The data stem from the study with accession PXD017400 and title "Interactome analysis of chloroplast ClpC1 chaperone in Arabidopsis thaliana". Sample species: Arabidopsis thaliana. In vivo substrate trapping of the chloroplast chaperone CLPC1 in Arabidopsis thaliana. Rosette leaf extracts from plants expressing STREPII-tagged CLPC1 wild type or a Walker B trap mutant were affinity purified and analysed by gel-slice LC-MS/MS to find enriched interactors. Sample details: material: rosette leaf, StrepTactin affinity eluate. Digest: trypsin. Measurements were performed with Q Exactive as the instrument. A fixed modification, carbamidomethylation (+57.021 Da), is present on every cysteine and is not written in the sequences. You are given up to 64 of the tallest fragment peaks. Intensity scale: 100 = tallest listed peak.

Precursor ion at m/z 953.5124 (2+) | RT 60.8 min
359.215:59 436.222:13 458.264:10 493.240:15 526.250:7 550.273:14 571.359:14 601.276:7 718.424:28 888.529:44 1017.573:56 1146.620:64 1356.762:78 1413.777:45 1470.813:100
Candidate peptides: {"(fo)-LFFGGPLEEGLFLVSPR": "90%"}
Modifications: formylation on the N-terminus | Monoisotopic mass: 1905.0036 Da | Bond coverage: 9 of 16 | Species: Arabidopsis thaliana | Measured neutral mass: 1905.010 Da
What each peak is:
1470.813 → y14
1356.762 → y12
1146.620 → y10
1017.573 → y9
1413.777 → y13
888.529 → y8
718.424 → y6
493.240 → b4
550.273 → b5
571.359 → y5
436.222 → b3
458.264 → y4
526.250 → int PLEEG